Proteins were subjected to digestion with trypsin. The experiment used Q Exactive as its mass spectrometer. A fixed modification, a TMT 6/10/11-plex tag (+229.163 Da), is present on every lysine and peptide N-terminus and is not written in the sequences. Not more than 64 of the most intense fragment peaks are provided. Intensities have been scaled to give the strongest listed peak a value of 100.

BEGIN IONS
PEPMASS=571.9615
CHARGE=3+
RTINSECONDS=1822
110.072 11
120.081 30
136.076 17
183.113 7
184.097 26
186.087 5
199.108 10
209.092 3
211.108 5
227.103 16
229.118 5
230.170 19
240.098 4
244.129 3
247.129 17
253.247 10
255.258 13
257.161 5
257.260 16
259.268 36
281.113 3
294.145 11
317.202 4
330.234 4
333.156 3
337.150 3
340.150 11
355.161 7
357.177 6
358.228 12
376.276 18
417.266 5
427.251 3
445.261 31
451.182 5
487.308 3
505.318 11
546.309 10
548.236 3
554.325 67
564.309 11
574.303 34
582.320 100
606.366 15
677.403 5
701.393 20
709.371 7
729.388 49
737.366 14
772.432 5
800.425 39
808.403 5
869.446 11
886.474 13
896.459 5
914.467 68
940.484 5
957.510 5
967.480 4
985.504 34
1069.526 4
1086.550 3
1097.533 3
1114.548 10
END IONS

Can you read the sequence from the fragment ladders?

The precursor at m/z 571.9615, charge 3+, has a neutral mass of 1712.863 Da.

Beginning at water plus a proton (19.018), read the y ions from the C-terminus:
y1 376.276: +357.258 = K(+229.16)
y2 505.318: +129.042 = E
y3 606.366: +101.048 = T
y4 677.403: +71.037 = A
Between the last y ion and the whole peptide (MH+): 1036.47 = an open gap

Here is the b series, read from the N-terminus and starting from a proton (1.007):
b1 317.202: +316.195 = S with the terminal +229.16
b2 445.261: +128.059 = Q
b3 574.303: +129.042 = E
b4 737.366: +163.063 = Y
b5 808.403: +71.037 = A

The complement of y 677.403 lies 229.07 from b 808.403: a gap that could be D + N

Partial sequence: SQEYA<229.07>ATEK.

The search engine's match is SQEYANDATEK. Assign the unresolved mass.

229.07 = ND (calculated 229.070)
Whole peptide: calculated 1712.862 Da, measured 1712.863.

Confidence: 99%
Fragment assignments:
  376.28 y1+
  505.32 y2+
  606.37 y3+
  677.40 y4+
  317.20 b1+
  445.26 b2+
  574.30 b3+
  737.37 b4+
  808.40 b5+
  487.31 y2-H2O+
  427.25 b2-H2O+
  417.27 a2+
  546.31 a3+
  709.37 a4+
  136.08 immonium Y
  230.17 whole tag